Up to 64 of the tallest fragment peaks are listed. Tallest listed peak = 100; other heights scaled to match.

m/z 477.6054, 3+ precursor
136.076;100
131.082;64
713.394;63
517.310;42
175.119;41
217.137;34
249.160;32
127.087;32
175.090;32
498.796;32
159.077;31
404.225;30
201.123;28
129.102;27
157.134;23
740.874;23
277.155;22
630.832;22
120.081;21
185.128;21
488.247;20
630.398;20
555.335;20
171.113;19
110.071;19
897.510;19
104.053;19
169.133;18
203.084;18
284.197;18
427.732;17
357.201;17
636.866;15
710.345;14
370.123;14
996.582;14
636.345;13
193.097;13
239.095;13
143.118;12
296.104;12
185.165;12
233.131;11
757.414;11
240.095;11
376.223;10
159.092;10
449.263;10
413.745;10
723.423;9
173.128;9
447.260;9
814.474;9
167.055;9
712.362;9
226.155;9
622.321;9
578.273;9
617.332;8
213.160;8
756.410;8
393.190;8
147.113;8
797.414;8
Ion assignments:
  136.076 imm(Y)
  131.082 a2
  713.394 y6
  175.119 y1
  498.796 y9^2+
  159.077 b2
  488.247 y4
  555.335 y10^2+
  897.510 y8
  284.197 int IVA
  357.201 y6^2+
  636.866 y11^2+
  996.582 y9
  376.223 int YIV
  449.263 y8^2+
  413.745 y7^2+
  447.260 int AYIV
First choice: SAYIVALPKPSER
Reliability: 99%
Modified residues: none; Bonds covered: 8 of 12

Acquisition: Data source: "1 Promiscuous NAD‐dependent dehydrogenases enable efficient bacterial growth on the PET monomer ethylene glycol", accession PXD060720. The sample was prepared from Paracoccus denitrificans SD1. Peptides were generated by digestion with trypsin. Instrument: Orbitrap Exploris 480, HCD.